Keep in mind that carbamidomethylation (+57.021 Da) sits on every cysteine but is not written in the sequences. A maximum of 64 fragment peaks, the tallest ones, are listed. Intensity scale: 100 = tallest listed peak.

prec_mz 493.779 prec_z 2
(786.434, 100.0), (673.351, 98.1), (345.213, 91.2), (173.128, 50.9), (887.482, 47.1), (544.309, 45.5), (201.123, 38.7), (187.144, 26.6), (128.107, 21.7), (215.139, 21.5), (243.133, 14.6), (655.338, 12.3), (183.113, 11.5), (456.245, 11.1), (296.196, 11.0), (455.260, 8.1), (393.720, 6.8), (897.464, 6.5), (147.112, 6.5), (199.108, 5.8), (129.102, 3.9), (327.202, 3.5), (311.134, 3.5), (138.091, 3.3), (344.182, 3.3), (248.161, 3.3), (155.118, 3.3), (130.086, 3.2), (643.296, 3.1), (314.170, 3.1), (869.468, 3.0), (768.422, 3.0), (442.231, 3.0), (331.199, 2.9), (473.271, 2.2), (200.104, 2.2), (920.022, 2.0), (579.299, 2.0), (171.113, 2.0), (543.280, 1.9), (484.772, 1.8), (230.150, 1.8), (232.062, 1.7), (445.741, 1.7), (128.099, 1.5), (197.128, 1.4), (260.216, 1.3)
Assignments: y_7 (786.434), y_6 (673.351), y_3 (345.213), a_2 (173.128), y_8 (887.482), y_5 (544.309), b_2 (201.123), internal-TI-CO (187.144), internal-TI (215.139), internal-IE (243.133), y_6-H2O (655.338), b_2-H2O (183.113), y_4-NH3 (456.245), b_3-H2O (296.196), y_4-H2O (455.260), y_7^2+ (393.720), y_1 (147.112), internal-PT (199.108), y_1-H2O (129.102), y_3-H2O (327.202), internal-TIE (344.182), y_2 (248.161), y_1-NH3 (130.086), internal-IEA (314.170), y_8-H2O (869.468), y_7-H2O (768.422), internal-IEAQ (442.231), y_4 (473.271), internal-AQ (200.104), internal-PT-CO (171.113), precursor-H2O^2+ (484.772), y_2-H2O (230.150), internal-TI-H2O (197.128)
Proposed sequence: VTIEAQPTK
Chance of being right: 99%
Elemental formula: C43H75N11O15
Monoisotopic mass: 985.5444 Da
Explained intensity: 92%
Bond coverage: 8 of 8
From protein: Pregnancy-specific beta-1-glycoprotein 8 (PSG8, Q9UQ74)
Order not fixed by the main ion series: none

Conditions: Sample source (organism): Homo sapiens. MS/MS fragmentation: HCD.